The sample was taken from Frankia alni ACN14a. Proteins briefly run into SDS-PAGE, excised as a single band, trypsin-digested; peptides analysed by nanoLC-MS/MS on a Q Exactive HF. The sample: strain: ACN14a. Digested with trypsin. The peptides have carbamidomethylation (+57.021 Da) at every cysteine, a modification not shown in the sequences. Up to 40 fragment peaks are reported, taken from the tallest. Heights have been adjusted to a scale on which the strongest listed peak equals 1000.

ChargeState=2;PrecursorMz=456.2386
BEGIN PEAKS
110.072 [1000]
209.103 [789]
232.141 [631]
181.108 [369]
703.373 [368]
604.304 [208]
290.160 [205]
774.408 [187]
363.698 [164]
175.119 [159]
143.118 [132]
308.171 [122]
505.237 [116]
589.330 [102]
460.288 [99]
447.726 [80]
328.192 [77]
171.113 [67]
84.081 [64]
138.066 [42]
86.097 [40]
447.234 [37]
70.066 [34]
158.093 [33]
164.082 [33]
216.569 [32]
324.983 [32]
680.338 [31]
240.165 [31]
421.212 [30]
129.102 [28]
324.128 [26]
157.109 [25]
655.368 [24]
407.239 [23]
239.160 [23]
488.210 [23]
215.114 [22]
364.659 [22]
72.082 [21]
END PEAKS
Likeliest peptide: HAVVSADGR 99%
Error: +0.6 ppm | Explained intensity: 84% | Species: Frankia alni | Measured neutral mass: 910.463 Da
Peak identities: 72.082: V immonium, 110.072: H immonium, 143.118: internal AV-CO, 157.109: y(1)-H2O, 158.093: y(1)-NH3, 171.113: internal AV, 175.119: y(1), 181.108: a(2), 209.103: b(2), 215.114: y(2)-NH3, 232.141: y(2), 290.160: b(3)-H2O, 308.171: b(3), 407.239: b(4), 447.234: precursor-H2O^2+, 447.726: precursor-NH3^2+, 488.210: y(5)-NH3, 505.237: y(5), 604.304: y(6), 680.338: b(7), 703.373: y(7), 774.408: y(8)